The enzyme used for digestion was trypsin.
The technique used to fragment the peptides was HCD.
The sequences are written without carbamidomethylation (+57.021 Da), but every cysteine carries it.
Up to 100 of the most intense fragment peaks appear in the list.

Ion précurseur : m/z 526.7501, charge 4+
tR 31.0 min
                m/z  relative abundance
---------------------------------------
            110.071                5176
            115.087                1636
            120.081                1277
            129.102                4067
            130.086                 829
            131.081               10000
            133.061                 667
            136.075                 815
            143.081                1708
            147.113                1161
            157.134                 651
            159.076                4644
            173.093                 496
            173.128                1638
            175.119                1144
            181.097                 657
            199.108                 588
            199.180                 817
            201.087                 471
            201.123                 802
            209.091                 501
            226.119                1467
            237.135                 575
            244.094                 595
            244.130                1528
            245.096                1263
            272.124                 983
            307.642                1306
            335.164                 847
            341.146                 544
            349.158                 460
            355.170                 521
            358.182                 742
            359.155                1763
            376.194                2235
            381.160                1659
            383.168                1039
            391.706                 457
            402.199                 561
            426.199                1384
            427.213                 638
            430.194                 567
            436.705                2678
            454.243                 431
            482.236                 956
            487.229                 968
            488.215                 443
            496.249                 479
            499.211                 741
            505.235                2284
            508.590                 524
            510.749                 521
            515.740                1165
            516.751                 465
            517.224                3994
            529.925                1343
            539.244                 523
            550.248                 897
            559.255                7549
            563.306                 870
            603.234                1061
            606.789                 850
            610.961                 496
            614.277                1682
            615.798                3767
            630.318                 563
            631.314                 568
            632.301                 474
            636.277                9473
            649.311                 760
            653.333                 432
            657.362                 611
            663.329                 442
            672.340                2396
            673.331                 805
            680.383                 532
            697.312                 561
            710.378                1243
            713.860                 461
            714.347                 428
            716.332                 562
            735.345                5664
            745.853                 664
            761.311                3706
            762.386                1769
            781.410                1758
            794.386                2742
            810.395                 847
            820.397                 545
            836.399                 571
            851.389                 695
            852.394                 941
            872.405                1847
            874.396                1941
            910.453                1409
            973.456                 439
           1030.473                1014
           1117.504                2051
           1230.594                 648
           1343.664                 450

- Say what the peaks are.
  y(1) (175.119), y(4) (376.194), y(5) (505.235), y(6) (636.277), y(7) (735.345), y(8) (872.405), y(8)^2+ (436.705), y(9) (973.456), y(9)^2+ (487.229), y(10) (1030.473), y(10)^2+ (515.740), y(11) (1117.504), y(11)^2+ (559.255), y(12) (1230.594), y(12)^2+ (615.798), y(13) (1343.664), y(13)^2+ (672.340), y(14)^2+ (745.853), y(15)^2+ (794.386), y(15)^3+ (529.925), y(17)^3+ (610.961), y(18)^3+ (649.311), b(2) (159.076), b(4) (402.199), b(5) (517.224), b(6) (614.277), b(6)^2+ (307.642), b(7) (761.311), b(7)^2+ (381.160), b(8) (874.396), y(4)-H2O (358.182), y(5)-NH3 (488.215), y(11)-H2O^2+ (550.248), y(12)-H2O^2+ (606.789), y(13)-H2O^2+ (663.329), y(14)-CH4SO^2+ (713.860), y(15)-CH4SO^2+ (762.386), b(5)-H2O (499.211), b(7)-CH4SO (697.312), b(8)-CH4SO (810.395), a(2) (131.081), parent-CH4SO^4+ (510.749), internal LS-CO (173.128), internal LS (201.123), internal HV (237.135), internal DK (244.130), internal PM[Oxidation] (245.096), internal DKD (359.155), internal SGTH (383.168), internal ADKD (430.194), imm H (110.071)

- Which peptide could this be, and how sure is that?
  - SADKDPM[Oxidation]LLSGTHVMEGSGR - 99%

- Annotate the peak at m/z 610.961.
  The identity of the m/z 610.961 peak is y(17)^3+: the last 17 residues (KDPMLLSGTHVMEGSGR), charge 3+.

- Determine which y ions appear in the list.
  y1, y4, y5, y6, y7, y8, y9, y10, y11, y12, y13, y14, y15, y17 and y18.

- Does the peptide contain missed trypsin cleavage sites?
  missed=1; after K4.